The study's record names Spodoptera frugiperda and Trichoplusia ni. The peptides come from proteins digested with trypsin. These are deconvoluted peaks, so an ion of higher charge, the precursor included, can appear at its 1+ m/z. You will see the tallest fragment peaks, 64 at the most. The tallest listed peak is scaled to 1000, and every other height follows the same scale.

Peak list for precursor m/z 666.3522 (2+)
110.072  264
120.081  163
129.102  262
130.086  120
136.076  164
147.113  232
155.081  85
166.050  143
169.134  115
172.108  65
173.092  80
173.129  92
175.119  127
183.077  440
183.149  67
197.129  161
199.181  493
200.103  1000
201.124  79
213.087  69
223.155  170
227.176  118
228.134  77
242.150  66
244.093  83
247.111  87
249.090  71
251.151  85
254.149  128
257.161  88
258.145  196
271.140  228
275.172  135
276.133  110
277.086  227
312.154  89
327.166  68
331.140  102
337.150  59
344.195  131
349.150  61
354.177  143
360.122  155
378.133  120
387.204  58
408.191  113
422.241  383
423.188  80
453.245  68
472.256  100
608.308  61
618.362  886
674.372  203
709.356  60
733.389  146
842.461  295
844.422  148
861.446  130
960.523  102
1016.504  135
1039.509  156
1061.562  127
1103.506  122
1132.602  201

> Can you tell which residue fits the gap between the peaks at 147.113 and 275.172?
Delta = 128.059; match: glutamine (Q) (residue mass 128.059).

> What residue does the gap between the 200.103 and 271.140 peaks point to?
The gap amounts to 71.037; the matching residue is alanine (A) at residue mass 71.037.

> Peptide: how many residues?
Residues: 12.

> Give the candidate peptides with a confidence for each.
1. AQATVQDPVFQK [confident]

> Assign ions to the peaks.
147.113 = y(1); 275.172 = y(2); 422.241 = y(3); 618.362 = y(5); 733.389 = y(6); 861.446 = y(7); 960.523 = y(8); 1061.562 = y(9); 1132.602 = y(10); 200.103 = b(2); 271.140 = b(3); 129.102 = y(1)-H2O; 130.086 = y(1)-NH3; 257.161 = y(2)-H2O; 258.145 = y(2)-NH3; 844.422 = y(7)-NH3; 183.077 = b(2)-NH3; 354.177 = b(4)-H2O; 453.245 = b(5)-H2O; 172.108 = a(2); 155.081 = internal-AT-H2O; 169.134 = internal-PV-CO; 173.092 = internal-AT; 173.129 = internal-TV-CO; 197.129 = internal-PV; 201.124 = internal-TV; 213.087 = internal-DP; 228.134 = internal-VQ; 244.093 = internal-QD; 276.133 = internal-FQ; 312.154 = internal-DPV; 344.195 = internal-PVF; 472.256 = internal-PVFQ; 120.081 = Imm-F